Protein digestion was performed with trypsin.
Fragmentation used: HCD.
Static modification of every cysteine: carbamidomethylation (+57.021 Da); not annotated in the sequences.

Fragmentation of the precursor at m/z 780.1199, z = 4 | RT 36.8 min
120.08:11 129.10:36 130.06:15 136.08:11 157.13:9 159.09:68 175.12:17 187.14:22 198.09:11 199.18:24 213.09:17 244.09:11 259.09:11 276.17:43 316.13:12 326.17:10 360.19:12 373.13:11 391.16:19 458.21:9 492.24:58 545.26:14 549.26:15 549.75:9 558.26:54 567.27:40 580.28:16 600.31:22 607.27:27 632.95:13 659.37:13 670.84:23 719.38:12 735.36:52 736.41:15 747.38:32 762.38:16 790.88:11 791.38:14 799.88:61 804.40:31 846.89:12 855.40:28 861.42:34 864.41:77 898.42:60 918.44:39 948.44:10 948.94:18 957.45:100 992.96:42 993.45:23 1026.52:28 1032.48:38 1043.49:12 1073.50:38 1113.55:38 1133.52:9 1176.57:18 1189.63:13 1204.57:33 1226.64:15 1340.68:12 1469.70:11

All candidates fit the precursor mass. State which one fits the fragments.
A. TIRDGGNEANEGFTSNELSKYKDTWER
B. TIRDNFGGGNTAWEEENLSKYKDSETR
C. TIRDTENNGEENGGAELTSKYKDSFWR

Answer: B (TIRDNFGGGNTAWEEENLSKYKDSETR).

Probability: 0.99
Peak assignments: 120.08 -> immonium F, 136.08 -> immonium Y, 159.09 -> immonium W, 175.12 -> y1, 187.14 -> a2, 244.09 -> internal EN, 259.09 -> internal EE, 276.17 -> y2, 316.13 -> internal WE, 373.13 -> internal EEN, 492.24 -> y4, 558.26 -> b11-18^2, 567.27 -> b11^2, 600.31 -> b5, 607.27 -> y5, 670.84 -> y11^2, 719.38 -> a6, 735.36 -> y6, 747.38 -> b6, 790.88 -> y13-18^2, 791.38 -> y13-18^2 M+1, 799.88 -> y13^2, 804.40 -> b7, 855.40 -> y14-18^2, 861.42 -> b8, 864.41 -> y14^2, 898.42 -> y7, 918.44 -> b9, 948.44 -> y15-18^2, 948.94 -> y15-17^2, 957.45 -> y15^2, 992.96 -> y16^2, 1026.52 -> y8, 1032.48 -> b10, 1043.49 -> y17^2, 1113.55 -> y9, 1133.52 -> b11, 1176.57 -> a12, 1204.57 -> b12, 1226.64 -> y10, 1340.68 -> y11